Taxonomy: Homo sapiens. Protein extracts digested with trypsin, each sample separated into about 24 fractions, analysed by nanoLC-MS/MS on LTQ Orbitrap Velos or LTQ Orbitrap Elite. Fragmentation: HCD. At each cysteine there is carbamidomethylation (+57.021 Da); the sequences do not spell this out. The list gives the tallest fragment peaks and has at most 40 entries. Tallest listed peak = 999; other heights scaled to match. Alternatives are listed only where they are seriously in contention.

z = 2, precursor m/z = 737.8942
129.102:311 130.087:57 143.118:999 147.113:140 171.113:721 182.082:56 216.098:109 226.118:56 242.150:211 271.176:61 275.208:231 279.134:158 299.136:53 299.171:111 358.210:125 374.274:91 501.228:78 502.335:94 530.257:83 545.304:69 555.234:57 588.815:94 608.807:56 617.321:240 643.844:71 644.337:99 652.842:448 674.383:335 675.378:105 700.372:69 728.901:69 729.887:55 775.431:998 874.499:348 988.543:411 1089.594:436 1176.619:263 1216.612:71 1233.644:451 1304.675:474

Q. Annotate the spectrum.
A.
147.113: y1
275.208: y2
374.274: y3
502.335: y4
674.383: y6
775.431: y7
874.499: y8
988.543: y9
1089.594: y10
1176.619: y11
588.815: y11++
1233.644: y12
617.321: y12++
1304.675: y13
652.842: y13++
171.113: b2
242.150: b3
299.171: b4
129.102: y1-H2O
130.087: y1-NH3
1216.612: y12-NH3
608.807: y12-NH3++
643.844: y13-H2O++
644.337: y13-NH3++
143.118: a2
271.176: a4
216.098: internal TN

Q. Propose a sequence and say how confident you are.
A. GIAGSTNVTGDQVKK, near certain

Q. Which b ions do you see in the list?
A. b2, b3 and b4.

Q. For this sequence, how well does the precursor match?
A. m/z (calc) = 737.8966; error = -3.3 ppm.

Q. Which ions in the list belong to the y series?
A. y1, y2, y3, y4, y6, y7, y8, y9, y10, y11, y12 and y13.